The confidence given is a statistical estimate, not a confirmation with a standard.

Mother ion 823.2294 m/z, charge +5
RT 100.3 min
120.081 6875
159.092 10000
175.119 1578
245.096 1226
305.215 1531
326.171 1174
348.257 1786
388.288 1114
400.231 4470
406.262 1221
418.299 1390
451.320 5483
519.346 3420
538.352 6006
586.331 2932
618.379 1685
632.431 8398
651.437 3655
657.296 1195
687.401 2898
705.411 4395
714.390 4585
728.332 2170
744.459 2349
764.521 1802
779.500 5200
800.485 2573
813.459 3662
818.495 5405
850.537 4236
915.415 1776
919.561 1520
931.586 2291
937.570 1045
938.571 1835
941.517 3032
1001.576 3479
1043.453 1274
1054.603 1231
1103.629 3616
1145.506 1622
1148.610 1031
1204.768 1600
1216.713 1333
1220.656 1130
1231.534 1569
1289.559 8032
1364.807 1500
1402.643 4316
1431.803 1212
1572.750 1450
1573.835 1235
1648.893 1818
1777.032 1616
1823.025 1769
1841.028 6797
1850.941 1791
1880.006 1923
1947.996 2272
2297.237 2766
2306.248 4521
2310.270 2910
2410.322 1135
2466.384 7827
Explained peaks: 159.092: immonium W | 175.119: y1 | 305.215: cleaved tag | 400.231: y4 | 406.262: a1 | 586.331: y6 | 618.379: b3 | 687.401: b4-H2O | 705.411: b4 | 714.390: y7 | 800.485: b5-H2O | 813.459: y8 | 818.495: b5 | 931.586: b6 | 941.517: y9 | 1054.603: y10 | 1103.629: b8 | 1216.713: b9 | 1431.803: b11 | 1850.941: y17 | 1947.996: y18
Match: (tmtpro)-EALSIIGDINTTTVSTPM(ox)PPPVDDSWLQVQSVPAGR
Est. probability: 0.90
Modifications: a TMTpro tag on the N-terminus and oxidation on M18
Molecular formula: C174[13C]7H292N44[15N]2O60S
Calculated monoisotopic mass: 4111.1108 Da
Share of listed intensity explained: 34%
Bonds covered: 16 of 35
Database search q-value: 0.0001
Protein: Dynamin-1 (Dnm1, P21575)
Protein positions: 737-772
Species: Rattus norvegicus
Precursor neutral mass: 4111.111 Da
Order not shown by the fragments: E1-L3, G7-D8, N10-T11, T12-M18, P20-W26, S31-V32, P33-G35
Probable second peptide in the scan: (tmtpro)-TILFASWDAEEFGLLGSTEWAEEHSR [z=4] - 519.346: b2 | 632.431: b3 | 657.296: y5 | 728.332: y6 | 779.500: b4 | 850.537: b5 | 937.570: b6 | 1043.453: y8 | 1231.534: y10

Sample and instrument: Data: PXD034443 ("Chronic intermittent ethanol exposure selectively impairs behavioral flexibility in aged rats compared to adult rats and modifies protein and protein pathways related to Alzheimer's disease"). Species of origin: Rattus norvegicus. Experimental condition: material: hippocampus; time: aged (70 weeks old at start); tmt mix: ethanol gavage and water gavage rats; fraction: 3. Protease: trypsin. Spectra were acquired on Q Exactive HF.